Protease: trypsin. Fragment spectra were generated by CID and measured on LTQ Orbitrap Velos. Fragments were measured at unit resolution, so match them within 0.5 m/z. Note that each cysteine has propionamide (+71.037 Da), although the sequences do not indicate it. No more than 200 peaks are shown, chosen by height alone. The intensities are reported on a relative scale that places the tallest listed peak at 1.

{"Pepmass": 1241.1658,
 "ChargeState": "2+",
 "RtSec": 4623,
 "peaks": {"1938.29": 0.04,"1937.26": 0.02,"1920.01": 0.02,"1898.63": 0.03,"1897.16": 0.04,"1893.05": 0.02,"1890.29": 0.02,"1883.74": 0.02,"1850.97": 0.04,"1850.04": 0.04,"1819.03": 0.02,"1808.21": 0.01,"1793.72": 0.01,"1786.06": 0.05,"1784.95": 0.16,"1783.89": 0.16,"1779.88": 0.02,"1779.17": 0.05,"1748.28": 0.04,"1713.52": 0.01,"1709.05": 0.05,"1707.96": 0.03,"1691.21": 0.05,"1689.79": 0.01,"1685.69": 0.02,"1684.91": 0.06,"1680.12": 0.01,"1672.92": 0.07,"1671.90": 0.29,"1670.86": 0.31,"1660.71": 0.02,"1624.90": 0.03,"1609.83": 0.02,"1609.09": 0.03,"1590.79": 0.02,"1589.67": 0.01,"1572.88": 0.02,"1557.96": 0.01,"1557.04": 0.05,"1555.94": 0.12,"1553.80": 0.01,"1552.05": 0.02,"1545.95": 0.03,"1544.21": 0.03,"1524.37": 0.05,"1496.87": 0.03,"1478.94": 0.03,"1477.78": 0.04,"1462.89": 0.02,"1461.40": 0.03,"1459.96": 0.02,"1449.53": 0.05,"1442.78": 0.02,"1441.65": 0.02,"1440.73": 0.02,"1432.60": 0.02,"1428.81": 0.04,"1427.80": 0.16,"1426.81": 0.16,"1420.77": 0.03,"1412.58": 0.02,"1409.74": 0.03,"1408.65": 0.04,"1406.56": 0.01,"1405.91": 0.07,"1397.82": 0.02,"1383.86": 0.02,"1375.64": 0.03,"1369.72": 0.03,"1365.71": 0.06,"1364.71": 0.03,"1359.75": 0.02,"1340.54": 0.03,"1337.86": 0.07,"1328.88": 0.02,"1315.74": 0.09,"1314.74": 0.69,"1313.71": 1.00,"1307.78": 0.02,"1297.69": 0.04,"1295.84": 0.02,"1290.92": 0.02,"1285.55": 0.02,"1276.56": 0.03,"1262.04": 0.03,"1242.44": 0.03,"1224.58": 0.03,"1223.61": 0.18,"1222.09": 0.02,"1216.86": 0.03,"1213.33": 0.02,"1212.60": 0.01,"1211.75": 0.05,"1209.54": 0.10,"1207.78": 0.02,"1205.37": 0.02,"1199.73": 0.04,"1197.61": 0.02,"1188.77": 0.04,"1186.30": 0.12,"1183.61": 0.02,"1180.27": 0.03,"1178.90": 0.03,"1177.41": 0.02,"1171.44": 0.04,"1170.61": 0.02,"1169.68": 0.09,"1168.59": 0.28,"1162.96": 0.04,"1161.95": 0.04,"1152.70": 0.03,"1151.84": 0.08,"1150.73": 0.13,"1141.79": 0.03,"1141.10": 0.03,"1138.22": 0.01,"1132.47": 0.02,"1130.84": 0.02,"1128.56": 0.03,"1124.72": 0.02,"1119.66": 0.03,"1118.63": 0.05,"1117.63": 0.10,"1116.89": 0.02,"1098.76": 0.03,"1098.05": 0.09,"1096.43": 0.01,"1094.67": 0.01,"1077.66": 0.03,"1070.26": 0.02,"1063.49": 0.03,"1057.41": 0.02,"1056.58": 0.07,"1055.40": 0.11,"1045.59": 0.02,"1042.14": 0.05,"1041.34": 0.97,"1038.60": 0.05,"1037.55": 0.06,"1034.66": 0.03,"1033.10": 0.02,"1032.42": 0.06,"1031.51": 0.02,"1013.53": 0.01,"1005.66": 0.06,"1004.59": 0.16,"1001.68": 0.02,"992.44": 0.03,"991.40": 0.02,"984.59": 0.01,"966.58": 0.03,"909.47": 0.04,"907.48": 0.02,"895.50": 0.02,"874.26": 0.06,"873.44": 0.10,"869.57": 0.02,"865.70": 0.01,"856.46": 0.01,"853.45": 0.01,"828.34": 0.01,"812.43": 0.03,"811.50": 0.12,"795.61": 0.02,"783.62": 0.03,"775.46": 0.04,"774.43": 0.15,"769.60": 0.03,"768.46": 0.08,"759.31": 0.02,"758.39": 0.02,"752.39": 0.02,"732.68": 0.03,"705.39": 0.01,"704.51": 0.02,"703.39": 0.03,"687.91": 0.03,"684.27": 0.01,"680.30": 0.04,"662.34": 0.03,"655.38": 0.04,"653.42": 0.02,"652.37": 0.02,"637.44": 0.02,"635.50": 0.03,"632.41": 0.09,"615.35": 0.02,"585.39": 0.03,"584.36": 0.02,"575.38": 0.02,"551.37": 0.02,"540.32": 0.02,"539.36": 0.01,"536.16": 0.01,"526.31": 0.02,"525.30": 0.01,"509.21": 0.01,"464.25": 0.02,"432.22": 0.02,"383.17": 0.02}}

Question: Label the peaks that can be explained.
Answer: y6 632.41, y7 703.39, y8 774.43, y9 873.44, y10 1004.59, y11 1117.63, y13 1313.71, y14 1426.81, y15 1555.94, y16 1670.86, y17 1783.89, y20²⁺ 1041.34, y21²⁺ 1098.05, b6 585.39, b8 811.50, b10 1055.40, b11 1168.59, b13 1364.71, b14 1477.78, b16 1707.96, b18 1850.04, y6-NH3 615.35, y12-NH3 1199.73, b7-H2O 680.30, b10-H2O 1037.55, b11-H2O 1150.73, y7+i 704.51, y8+i 775.46, b8+i 812.43, y9+i 874.26, y10+i 1005.66, b10-H2O+i 1038.60, b10+i 1056.58, y11+i 1118.63, b11-H2O+i 1151.84, b11+i 1169.68, y13+i 1314.74, y14+i 1427.80, b14+i 1478.94, y15+i 1557.04, y16+i 1671.90, y17+i 1784.95, b18+i 1850.97

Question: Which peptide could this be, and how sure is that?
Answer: SAEIPSLIDELPVLMVAASLAEGR
Assignment confidence: 99%